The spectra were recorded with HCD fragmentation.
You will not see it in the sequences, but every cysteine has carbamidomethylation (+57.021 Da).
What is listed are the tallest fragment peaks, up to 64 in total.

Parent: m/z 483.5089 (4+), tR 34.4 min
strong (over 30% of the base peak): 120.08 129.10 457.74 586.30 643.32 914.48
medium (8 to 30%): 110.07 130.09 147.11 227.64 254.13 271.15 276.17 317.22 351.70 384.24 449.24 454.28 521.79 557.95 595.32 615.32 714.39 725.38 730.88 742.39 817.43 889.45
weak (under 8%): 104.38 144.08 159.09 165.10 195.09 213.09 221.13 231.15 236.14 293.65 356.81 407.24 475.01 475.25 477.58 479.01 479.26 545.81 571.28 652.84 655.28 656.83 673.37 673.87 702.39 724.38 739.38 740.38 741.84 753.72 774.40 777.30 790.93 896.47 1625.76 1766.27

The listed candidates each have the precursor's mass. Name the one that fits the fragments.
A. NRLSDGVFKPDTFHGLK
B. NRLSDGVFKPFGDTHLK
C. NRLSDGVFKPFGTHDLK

A, sequence NRLSDGVFKPDTFHGLK.

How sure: 99%
Interpreted peaks: 129.10 = y1-H2O+ | 120.08 = imm. F | 914.48 = y8+ | 643.32 = b6+ | 457.74 = y8++ | 586.30 = b5+ | 110.07 = imm. H | 276.17 = int. FK | 742.39 = b7+ | 454.28 = y4+ | 889.45 = b8+ | 147.11 = y1+ | 449.24 = y12+++ | 521.79 = y9++ | 317.22 = y3+ | 271.15 = b2+ | 227.64 = y4++ | 130.09 = y1-NH3+ | 730.88 = y13++ | 595.32 = y10++ | 714.39 = a7+ | 817.43 = y7+ | 384.24 = b3+ | 254.13 = b2-NH3+ | 351.70 = y6++ | 615.32 = b11++ | 557.95 = b15+++ | 479.01 = precursor-H2O++++ | 293.65 = b5++ | 479.26 = precursor-NH3++++ | 702.39 = y6+ | 213.09 = int. PD | 724.38 = b7-H2O+ | 673.87 = y12++ 13C | 655.28 = int. PDTFHG | 774.40 = y14++ | 195.09 = int. HG | 739.38 = b13++ | 236.14 = b4++ | 673.37 = y12++ | 656.83 = b12-H2O++ | 896.47 = y8-H2O+